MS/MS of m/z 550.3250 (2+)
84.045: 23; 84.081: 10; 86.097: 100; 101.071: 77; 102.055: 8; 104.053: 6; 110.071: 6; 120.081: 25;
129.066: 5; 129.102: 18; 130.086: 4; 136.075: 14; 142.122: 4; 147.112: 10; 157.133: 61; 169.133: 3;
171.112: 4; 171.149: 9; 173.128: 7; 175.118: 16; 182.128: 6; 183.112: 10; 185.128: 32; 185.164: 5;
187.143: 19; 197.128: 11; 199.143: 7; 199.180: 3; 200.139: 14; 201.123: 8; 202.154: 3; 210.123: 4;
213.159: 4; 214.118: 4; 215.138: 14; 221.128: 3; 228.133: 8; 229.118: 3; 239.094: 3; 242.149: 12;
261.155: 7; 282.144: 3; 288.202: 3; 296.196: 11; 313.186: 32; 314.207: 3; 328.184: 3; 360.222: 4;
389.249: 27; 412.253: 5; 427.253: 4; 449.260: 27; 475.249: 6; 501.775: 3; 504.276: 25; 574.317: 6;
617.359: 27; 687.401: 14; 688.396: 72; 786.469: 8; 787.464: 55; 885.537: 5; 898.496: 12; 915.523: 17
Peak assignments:
175.118  y1
288.202  y2
389.249  y3
504.276  y4
617.359  y5
688.396  y6
787.464  y7
915.523  y8
185.128  b2
313.186  b3
412.253  b4
898.496  y8-NH3
449.260  y8-H2O++
157.133  a2
171.112  int. VA
187.143  int. TL-CO
197.128  int. TL-H2O
200.139  int. QV-CO
201.123  int. LD-CO
215.138  int. TL
228.133  int. QV
229.118  int. LD
242.149  int. LQ
84.045  imm Q-NH3
86.097  imm L/I
101.071  imm Q
Candidates, best first:
1. ALQVALDTLR	0.99
PTMs: none | Calculated mass: 1098.6397 Da | Precursor error: -3.9 ppm | Bonds covered: 8 of 9 | Neutral mass: 1098.635 Da | Order taken from the database: A1-L2

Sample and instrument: The analysed material came from Sparus aurata. Recorded for this sample: material: skin mucus; treatment: hypoxia. Enzymatic digestion was performed using trypsin. Measurements were performed with Q Exactive as the instrument.